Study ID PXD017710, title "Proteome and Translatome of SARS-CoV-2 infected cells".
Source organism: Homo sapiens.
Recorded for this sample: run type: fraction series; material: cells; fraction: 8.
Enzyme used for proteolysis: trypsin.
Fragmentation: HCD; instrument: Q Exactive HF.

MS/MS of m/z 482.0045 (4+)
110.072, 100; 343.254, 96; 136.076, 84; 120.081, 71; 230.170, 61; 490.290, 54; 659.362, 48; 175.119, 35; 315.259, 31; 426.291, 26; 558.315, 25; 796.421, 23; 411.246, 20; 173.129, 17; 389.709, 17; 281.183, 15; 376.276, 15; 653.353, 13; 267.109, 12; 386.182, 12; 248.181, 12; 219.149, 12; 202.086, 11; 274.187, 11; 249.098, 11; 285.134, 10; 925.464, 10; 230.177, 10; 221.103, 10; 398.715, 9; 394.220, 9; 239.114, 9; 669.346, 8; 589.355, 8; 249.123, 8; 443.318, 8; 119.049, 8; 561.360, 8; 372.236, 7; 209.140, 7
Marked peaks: H immonium = 110.072, F immonium = 120.081, Y immonium = 136.076, y1 = 175.119, internal-HT-H2O = 221.103, whole tag = 230.170, internal-HT = 239.114, internal-EH-H2O = 249.098, internal-TF = 249.123, internal-EH = 267.109, y2 = 274.187, internal-FH = 285.134, a1 = 315.259, b1 = 343.254, internal-HTF = 386.182, y6-H2O++ = 389.709, y3-NH3 = 394.220, y6++ = 398.715, y3 = 411.246, b2-CH4SO = 426.291, b2 = 490.290, y4 = 558.315, b3-CH4SO = 589.355, b3 = 653.353, y5 = 659.362, y6 = 796.421, y7 = 925.464
Best match: (+229.16)-IM(+15.99)YTVFEHTFHVR (very high, 99%)
Modifications: a TMT 6/10/11-plex tag on the N-terminus and oxidation on M2
Monoisotopic mass: 1923.9868 Da
Cleavages seen: 10 of 12
Protein: Glycine--tRNA ligase (GARS1, P41250)
Observed mass: 1923.989 Da